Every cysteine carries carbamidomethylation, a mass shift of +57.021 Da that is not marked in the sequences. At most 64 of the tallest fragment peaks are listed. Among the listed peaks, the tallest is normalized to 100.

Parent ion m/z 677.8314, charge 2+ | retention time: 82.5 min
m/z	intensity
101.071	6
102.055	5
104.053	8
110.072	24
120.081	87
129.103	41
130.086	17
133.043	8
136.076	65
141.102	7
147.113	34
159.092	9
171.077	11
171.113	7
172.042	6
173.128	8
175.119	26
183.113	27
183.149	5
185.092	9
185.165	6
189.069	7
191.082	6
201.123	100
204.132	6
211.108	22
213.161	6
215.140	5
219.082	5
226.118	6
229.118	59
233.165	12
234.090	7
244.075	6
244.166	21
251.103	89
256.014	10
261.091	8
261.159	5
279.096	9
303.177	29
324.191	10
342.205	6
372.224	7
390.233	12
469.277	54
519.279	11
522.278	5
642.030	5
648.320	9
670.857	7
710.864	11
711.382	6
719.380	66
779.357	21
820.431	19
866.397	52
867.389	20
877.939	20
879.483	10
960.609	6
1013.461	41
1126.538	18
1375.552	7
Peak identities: y1 +K 147.113, y4 +GSV 390.233, y5 +E 519.279, y6 +E 648.320, y7 +M 779.357, y8 +S 866.397, y9 +F 1013.461, y10 +I 1126.538, b2 +EV 229.118, b3 +I 342.205, y1-H2O 129.103, y1-NH3 130.086, y4-H2O 372.224, b2-H2O 211.108, b3-H2O 324.191, a1 102.055, a2 201.123, int VI-CO 185.165, int VI 213.161, int SM 219.082, int IF-CO 233.165, int ME 261.091, int IF 261.159, M immonium 104.053, F immonium 120.081
Assignment: EVIFSMEEGSVK, near certain
Calculated monoisotopic mass: 1353.6486 Da | Mass error: -0.3 ppm | Explained intensity: 48% | Protein's organism: Mus musculus | Measured neutral mass: 1353.648 Da

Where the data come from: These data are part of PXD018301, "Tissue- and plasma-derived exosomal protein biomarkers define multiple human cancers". Organisms in this study: Homo sapiens and Mus musculus. The study profiles the proteome of exosomes and exomeres from cancer cell lines, tissue explants, plasma and other bodily fluids to find pan-exosome markers and cancer-specific exosomal protein biomarkers. Sample details: material: exosomes from cell culture supernatant; extract: sequential ultracentrifugation, tryptic digest. Digestion: trypsin. Which fragmentation method? HCD.